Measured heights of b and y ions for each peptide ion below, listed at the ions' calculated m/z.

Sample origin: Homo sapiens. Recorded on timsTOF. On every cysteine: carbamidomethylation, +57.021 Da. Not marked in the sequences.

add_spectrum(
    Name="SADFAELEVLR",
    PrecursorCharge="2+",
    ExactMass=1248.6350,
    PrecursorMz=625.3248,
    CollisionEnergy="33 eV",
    MZ=np.array([274.1034, 288.2030, 387.2714, 421.1718, 492.2089, 516.3140, 621.2515, 629.3981, 758.4407, 829.4778, 976.5462, 1091.5731, 1162.6102]),
    rel_int=np.array([52, 32, 52, 31, 38, 48, 40, 44, 100, 79, 47, 35, 4]),
    assignment=["b3", "y2", "y3", "b4", "b5", "y4", "b6", "y5", "y6", "y7", "y8", "y9", "y10"]
)

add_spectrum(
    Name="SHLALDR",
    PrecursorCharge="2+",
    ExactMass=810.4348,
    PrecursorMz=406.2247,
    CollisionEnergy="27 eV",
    MZ=np.array([225.0982, 338.1823, 403.2299, 409.2194, 474.2671, 587.3511, 637.3304]),
    rel_int=np.array([71, 42, 52, 18, 39, 76, 100]),
    assignment=["b2", "b3", "y3", "b4", "y4", "y5", "b6"]
)

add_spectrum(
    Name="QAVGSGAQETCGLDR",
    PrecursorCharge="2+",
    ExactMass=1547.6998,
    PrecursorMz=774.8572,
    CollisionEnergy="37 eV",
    MZ=np.array([403.2299, 443.2249, 620.2820, 721.3298, 850.3723, 978.4309, 1049.4680, 1106.4895, 1250.5430]),
    rel_int=np.array([39, 28, 33, 30, 54, 38, 32, 100, 35]),
    assignment=["y3", "b5", "y5", "y6", "y7", "y8", "y9", "y10", "y12"]
)

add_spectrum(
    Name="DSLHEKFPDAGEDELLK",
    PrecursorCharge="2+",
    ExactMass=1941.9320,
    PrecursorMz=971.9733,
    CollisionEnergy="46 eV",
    MZ=np.array([373.2809, 453.2092, 502.3235, 582.2518, 617.3505, 710.3468, 746.3931, 803.4146, 857.4152, 874.4517, 1086.5314, 1197.5535, 1361.6947]),
    rel_int=np.array([93, 93, 29, 62, 63, 78, 73, 68, 49, 69, 100, 64, 64]),
    assignment=["y3", "b4", "y4", "b5", "y5", "b6", "y6", "y7", "b7", "y8", "y10", "b11", "y12"]
)

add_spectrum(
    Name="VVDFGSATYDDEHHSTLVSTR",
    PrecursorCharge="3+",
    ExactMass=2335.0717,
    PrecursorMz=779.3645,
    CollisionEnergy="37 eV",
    MZ=np.array([314.1711, 461.2395, 462.2671, 641.3127, 676.3988, 698.8262, 763.4308, 780.3578, 830.8817, 866.4003, 900.4897, 909.9163, 938.4270, 1011.9612, 1037.5487, 1069.4747, 1119.0089]),
    rel_int=np.array([21, 34, 13, 42, 65, 17, 41, 41, 36, 66, 39, 62, 100, 89, 39, 86, 53]),
    assignment=["b3", "b4", "y4", "y11++", "y6", "y12++", "y7", "y13++", "y14++", "y15++", "y8", "y16++", "y17++", "y18++", "y9", "y19++", "y20++"]
)

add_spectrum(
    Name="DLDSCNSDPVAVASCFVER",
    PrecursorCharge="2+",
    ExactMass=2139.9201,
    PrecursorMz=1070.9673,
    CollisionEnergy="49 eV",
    MZ=np.array([792.2828, 797.3610, 868.3982, 907.3098, 1038.5037, 1103.4310, 1174.4681, 1436.6838]),
    rel_int=np.array([89, 44, 54, 74, 48, 51, 60, 100]),
    assignment=["b7", "y6", "y7", "b8", "y9", "b10", "b11", "y13"]
)